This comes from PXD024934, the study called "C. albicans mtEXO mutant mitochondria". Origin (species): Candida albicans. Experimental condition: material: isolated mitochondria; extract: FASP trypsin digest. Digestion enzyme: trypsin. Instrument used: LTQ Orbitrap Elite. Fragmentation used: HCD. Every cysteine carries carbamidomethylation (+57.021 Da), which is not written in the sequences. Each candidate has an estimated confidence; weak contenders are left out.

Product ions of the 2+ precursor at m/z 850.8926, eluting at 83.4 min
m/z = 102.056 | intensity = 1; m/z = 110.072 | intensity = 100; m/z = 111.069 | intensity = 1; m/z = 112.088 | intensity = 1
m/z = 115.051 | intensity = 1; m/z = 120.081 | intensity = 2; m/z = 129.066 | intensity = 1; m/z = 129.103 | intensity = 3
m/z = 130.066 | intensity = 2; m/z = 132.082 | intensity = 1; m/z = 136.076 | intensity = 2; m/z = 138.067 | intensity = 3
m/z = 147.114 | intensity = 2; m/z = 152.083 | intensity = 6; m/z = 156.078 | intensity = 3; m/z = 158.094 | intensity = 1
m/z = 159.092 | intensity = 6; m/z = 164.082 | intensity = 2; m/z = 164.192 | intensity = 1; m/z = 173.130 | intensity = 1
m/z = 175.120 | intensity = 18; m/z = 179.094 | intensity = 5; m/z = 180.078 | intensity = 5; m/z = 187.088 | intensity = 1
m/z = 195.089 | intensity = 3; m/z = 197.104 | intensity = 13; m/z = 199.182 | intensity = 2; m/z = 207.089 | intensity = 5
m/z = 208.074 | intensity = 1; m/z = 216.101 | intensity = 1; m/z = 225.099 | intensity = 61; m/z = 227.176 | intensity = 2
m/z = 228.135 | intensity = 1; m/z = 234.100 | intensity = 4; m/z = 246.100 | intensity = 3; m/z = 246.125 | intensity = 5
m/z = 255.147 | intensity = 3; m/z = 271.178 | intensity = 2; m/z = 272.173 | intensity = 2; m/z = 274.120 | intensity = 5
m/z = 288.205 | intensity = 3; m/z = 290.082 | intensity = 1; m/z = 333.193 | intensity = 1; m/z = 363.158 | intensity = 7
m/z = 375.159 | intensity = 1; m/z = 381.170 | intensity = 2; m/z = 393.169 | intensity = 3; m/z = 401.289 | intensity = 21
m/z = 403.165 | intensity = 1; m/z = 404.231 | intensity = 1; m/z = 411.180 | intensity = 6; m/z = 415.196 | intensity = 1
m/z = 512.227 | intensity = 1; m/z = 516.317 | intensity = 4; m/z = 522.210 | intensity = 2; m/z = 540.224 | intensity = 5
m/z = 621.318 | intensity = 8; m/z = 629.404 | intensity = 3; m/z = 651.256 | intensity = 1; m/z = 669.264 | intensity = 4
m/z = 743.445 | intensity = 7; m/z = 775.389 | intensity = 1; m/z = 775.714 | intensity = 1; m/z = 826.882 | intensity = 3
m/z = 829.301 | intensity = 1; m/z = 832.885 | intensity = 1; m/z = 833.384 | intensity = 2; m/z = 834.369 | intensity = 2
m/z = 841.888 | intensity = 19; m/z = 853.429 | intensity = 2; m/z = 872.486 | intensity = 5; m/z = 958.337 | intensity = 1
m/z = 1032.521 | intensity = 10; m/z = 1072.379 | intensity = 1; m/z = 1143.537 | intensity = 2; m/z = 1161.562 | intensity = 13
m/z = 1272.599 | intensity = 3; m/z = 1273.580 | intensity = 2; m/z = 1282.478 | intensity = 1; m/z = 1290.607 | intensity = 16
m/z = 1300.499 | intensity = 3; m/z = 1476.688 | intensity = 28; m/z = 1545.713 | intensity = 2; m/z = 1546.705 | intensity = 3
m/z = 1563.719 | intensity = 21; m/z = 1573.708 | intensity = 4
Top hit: HSWEECENLDLIR
Certainty: confident
Elemental formula: C72H109N21O25S | Error: +4.8 ppm | Share of listed intensity explained: 80% | Bond coverage: 12 of 12 | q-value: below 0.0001 | From protein: Uncharacterized protein (CAALFM_C105180CA, A0A1D8PDI3) | Residues: 55-67 | Order not shown by the fragments: none
Labelled peaks:
imm E: 102.056
imm H: 110.072
imm R-NH3: 112.088
y1-NH3+: 158.094
imm W: 159.092
y1+: 175.120
a2+: 197.104
internal LI-CO: 199.182
b2-H2O+: 207.089
b2+: 225.099
internal LI: 227.176
internal NL: 228.135
internal SW-CO: 246.125
y2-NH3+: 271.178
internal SW: 274.120
y2+: 288.205
internal EC: 290.082
b3-H2O+: 393.169
y3+: 401.289
internal SWE: 403.165
b3+: 411.180
a4+: 512.227
y4+: 516.317
b4-H2O+: 522.210
b4+: 540.224
y5+: 629.404
b5-H2O+: 651.256
b5+: 669.264
y6+: 743.445
b6+: 829.301
precursor-H2O++: 841.888
y7+: 872.486
b7+: 958.337
y8+: 1032.521
b8+: 1072.379
y9+: 1161.562
y10-H2O+: 1272.599
y10-NH3+: 1273.580
b10-H2O+: 1282.478
y10+: 1290.607
b10+: 1300.499
y11+: 1476.688
y12-H2O+: 1545.713
y12-NH3+: 1546.705
y12+: 1563.719